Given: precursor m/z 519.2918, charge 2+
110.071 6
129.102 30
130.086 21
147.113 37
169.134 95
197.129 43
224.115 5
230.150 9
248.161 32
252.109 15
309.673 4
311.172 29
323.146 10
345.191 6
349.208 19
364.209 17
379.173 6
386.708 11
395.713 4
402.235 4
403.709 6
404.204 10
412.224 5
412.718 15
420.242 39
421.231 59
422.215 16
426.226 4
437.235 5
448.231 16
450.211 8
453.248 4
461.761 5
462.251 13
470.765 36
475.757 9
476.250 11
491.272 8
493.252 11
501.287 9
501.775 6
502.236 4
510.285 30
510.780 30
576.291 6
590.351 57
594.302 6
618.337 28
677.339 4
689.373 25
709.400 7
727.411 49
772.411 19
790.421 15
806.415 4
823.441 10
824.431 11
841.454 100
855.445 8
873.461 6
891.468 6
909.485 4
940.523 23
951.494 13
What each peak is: {"y1 +K": 147.113, "y2 +T": 248.161, "y3 +T": 349.208, "y4 +A": 420.242, "y6 +AV": 590.351, "y7 +H": 727.411, "y7++": 364.209, "y8 +N": 841.454, "y8++": 421.231, "y9 +V": 940.523, "y9++": 470.765, "b2 +PV": 197.129, "b3 +N": 311.172, "b4 +H": 448.231, "b6 +AV": 618.337, "b6++": 309.673, "b7 +A": 689.373, "b7++": 345.191, "b8 +T": 790.421, "b8++": 395.713, "b9 +T": 891.468, "y1-H2O": 129.102, "y1-NH3": 130.086, "y2-H2O": 230.150, "y4-H2O": 402.235, "y7-H2O": 709.400, "y8-H2O": 823.441, "y8-NH3": 824.431, "y8-H2O++": 412.224, "y8-NH3++": 412.718, "y9-H2O++": 461.761, "y9-NH3++": 462.251, "b8-H2O": 772.411, "b8-H2O++": 386.708, "b9-H2O": 873.461, "b9-H2O++": 437.235, "a2": 169.134, "precursor-H2O++": 510.285, "precursor-NH3++": 510.780, "internal-NH-CO": 224.115, "internal-NH": 252.109, "internal-NHA": 323.146, "internal-VNHA": 422.215, "H immonium": 110.071}
Top hit: PVNHAVATTK
Posterior probability: 99%
Modifications: none | Precursor mass error: +2.4 ppm | Explained intensity: 88% | Bonds covered: 8 of 9 | Species: Methanococcus maripaludis | Observed mass: 1036.569 Da | Residues whose order the peaks leave open: A5-V6

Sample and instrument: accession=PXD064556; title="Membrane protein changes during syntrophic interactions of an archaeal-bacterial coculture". Species listed for the study: Nitratidesulfovibrio vulgaris str. Hildenborough and Methanococcus maripaludis S2. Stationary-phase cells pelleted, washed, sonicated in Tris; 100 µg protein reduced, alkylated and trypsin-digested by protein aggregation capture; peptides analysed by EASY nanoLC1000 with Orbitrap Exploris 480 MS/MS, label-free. The protease here was trypsin. MS2 spectra: HCD, acquired on Orbitrap Exploris 480.